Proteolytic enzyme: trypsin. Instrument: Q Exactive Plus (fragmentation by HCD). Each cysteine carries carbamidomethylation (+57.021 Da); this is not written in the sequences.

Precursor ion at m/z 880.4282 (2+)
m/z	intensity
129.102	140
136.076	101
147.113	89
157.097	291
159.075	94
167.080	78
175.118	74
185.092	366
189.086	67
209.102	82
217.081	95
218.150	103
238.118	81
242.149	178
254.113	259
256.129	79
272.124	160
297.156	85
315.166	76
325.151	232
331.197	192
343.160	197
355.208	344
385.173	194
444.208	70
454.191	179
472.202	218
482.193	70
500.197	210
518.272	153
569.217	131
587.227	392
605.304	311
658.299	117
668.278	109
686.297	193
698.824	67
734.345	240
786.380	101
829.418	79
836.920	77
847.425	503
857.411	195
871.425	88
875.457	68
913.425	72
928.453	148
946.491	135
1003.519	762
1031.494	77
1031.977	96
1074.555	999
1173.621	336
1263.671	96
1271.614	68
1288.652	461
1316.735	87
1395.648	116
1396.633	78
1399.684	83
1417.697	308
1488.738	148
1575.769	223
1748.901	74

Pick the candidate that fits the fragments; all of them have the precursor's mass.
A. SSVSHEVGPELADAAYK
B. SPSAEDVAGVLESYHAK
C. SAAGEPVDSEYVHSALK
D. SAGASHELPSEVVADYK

Option B. The b and y ions that match come to 3 for A, 23 for B, 4 for C and 3 for D.

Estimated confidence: secure, 99%
Interpreted peaks: 129.102 y1-H2O; 136.076 imm(Y); 147.113 y1; 157.097 a2; 159.075 internal-SA; 167.080 b2-H2O; 185.092 b2; 189.086 internal-ES-CO; 209.102 internal-HA; 217.081 internal-ES; 218.150 y2; 238.118 internal-PSA-H2O; 254.113 b3-H2O; 256.129 internal-PSA; 272.124 b3; 315.166 a4; 325.151 b4-H2O; 343.160 b4; 355.208 y3; 385.173 internal-PSAE; 444.208 a5; 454.191 b5-H2O; 472.202 b5; 500.197 internal-PSAED; 518.272 y4; 569.217 b6-H2O; 587.227 b6; 605.304 y5; 658.299 a7; 686.297 b7; 734.345 y6; 829.418 y7-H2O; 836.920 y16++; 847.425 y7; 871.425 parent-H2O++; 913.425 b10; 946.491 y8; 1003.519 y9; 1074.555 y10; 1173.621 y11; 1271.614 y12-NH3; 1288.652 y12; 1399.684 y13-H2O; 1417.697 y13; 1488.738 y14; 1575.769 y15